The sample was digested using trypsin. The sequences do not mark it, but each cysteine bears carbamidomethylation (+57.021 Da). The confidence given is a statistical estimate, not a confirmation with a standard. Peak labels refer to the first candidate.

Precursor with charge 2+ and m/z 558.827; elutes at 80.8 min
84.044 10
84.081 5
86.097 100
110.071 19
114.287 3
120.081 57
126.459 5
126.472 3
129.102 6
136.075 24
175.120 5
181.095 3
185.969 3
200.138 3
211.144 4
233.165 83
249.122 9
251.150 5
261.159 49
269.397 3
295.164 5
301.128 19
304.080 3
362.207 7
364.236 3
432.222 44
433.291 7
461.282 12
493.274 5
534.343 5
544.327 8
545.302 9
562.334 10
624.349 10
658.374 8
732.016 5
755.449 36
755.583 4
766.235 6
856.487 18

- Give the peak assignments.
  295.164 = y2, 432.222 = y3, 545.302 = y4, 755.449 = y6, 856.487 = y7, 261.159 = b2, 362.207 = b3, 493.274 = b8 2+, 233.165 = a2, 211.144 = int PL, 249.122 = int FT, 251.150 = int LH, 301.128 = int HY, 461.282 = int PLLH, 624.349 = int PLLHY, 86.097 = L/I immonium, 110.071 = H immonium, 120.081 = F immonium, 136.075 = Y immonium

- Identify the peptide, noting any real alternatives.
  IFTPLLHYL (99%)

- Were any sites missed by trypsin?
  No, none.

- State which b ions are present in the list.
  b2, b3 and b8.